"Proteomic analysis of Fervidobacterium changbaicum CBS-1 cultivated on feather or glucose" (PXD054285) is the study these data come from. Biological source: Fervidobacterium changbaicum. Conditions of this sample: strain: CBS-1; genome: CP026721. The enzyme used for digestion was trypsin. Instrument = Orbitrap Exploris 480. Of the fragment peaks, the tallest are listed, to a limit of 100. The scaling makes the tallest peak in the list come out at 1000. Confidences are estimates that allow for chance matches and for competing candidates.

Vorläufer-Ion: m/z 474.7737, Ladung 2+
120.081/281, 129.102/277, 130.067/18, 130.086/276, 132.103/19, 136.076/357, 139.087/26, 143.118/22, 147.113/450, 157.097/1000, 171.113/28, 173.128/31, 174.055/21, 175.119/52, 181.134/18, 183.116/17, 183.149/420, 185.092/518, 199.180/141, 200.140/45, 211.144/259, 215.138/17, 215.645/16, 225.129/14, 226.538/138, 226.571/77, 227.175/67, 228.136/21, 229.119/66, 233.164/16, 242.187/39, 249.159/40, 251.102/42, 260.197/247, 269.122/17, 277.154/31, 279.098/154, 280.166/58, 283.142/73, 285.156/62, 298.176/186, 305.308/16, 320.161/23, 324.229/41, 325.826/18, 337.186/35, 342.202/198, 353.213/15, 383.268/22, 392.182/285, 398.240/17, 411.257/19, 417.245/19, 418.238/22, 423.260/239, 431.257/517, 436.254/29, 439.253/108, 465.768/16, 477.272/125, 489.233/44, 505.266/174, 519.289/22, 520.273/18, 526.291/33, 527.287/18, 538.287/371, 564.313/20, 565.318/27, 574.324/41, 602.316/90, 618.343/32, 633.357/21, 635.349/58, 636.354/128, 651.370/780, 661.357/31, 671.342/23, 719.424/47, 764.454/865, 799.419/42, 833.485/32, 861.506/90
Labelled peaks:
- 147.113: y1
- 260.197: y2
- 423.260: y3
- 538.287: y4
- 651.370: y5
- 764.454: y6
- 861.506: y7
- 431.257: y7++
- 185.092: b2
- 298.176: b3
- 411.257: b4
- 526.291: b5
- 129.102: y1-H2O
- 130.086: y1-NH3
- 242.187: y2-H2O
- 520.273: y4-H2O
- 633.357: y5-H2O
- 280.166: b3-H2O
- 671.342: b6-H2O
- 157.097: a2
- 465.768: p-H2O++
- 183.149: internal-PL-CO
- 199.180: internal-LI-CO
- 211.144: internal-PL
- 227.175: internal-LI
- 229.119: internal-ID
- 249.159: internal-YL-CO
- 251.102: internal-DY-CO
- 277.154: internal-YL
- 279.098: internal-DY
- 324.229: internal-PLI
- 342.202: internal-LID
- 392.182: internal-IDY
- 439.253: internal-PLID
- 505.266: internal-LIDY
- 602.316: internal-PLIDY
- 136.076: Y immonium
Shortlist:
- SPLIDYLK - 99%
Mods: none
Formula: C45H73N9O13
Explained intensity: 82%
Cleavages seen: 7 of 7
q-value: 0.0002
Source protein: Site-2 protease family protein (CBS1_04860, A0ABX5QRZ9)
Protein's organism: Fervidobacterium changbaicum
Stretches of unproven order: none